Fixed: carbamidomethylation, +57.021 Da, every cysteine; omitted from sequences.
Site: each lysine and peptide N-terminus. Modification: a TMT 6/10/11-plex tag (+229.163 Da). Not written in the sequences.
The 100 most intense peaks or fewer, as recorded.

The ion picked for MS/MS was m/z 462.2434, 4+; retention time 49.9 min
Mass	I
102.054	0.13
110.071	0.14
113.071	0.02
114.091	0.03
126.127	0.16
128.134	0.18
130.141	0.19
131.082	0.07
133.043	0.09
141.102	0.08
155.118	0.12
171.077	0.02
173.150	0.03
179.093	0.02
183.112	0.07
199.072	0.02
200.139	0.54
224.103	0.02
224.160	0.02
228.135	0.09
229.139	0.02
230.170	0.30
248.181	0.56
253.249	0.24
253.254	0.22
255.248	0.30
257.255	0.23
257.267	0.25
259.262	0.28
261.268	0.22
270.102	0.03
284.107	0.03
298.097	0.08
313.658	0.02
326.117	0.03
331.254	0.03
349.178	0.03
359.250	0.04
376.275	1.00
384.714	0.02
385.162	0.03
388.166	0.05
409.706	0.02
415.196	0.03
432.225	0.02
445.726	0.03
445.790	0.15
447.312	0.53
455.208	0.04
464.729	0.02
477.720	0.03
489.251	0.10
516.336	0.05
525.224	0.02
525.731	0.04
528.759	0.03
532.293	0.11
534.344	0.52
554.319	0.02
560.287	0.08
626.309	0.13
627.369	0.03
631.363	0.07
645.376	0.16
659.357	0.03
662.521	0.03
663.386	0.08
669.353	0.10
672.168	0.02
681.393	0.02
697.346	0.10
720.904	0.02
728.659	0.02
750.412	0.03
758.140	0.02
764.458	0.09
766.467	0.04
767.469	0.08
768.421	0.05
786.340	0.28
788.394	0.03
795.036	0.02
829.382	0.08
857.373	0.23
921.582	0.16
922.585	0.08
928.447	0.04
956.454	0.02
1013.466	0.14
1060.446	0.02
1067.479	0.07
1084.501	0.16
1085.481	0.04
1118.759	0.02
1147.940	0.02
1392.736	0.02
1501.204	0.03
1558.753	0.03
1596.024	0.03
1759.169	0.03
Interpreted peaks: 376.275 y(1) +K, 447.312 y(2) +A, 224.160 y(2)++, 534.344 y(3) +S, 663.386 y(4) +E, 1013.466 b(7), 1084.501 b(8) +A, 359.250 y(1)-NH3, 516.336 y(3)-H2O, 645.376 y(4)-H2O, 1067.479 b(8)-NH3, 102.054 imm(E), 110.071 imm(H), 133.043 imm(C(cam)), 230.170 whole tag, 126.127 reporter ion, 128.134 reporter ion, 130.141 reporter ion
Assignment: NICHGSDAVESAK (0.99)
Modifications: only the fixed ones
Molecular formula: C71[13C]8H130N20[15N]2O26S
Precursor error: -0.6 ppm
Cleavages seen: 6 of 12
Organism: Mytilus galloprovincialis
Measured neutral mass: 1844.944 Da

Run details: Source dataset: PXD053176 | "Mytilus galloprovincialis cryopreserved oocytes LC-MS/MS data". In terms of species, the sample is from Mytilus galloprovincialis. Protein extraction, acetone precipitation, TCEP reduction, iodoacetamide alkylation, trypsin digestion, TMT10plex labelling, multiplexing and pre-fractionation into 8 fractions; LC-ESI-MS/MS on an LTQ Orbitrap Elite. Recorded for this sample: material: oocytes; multiplexed conditions: seawater control, DMSO 1.5 M, ethylene glycol 1.5 M, each cryoprotectant with flash freezing or monitored slow freezing; fraction: 3. Digestion enzyme: trypsin. Measurements were performed with LTQ Orbitrap Elite as the instrument.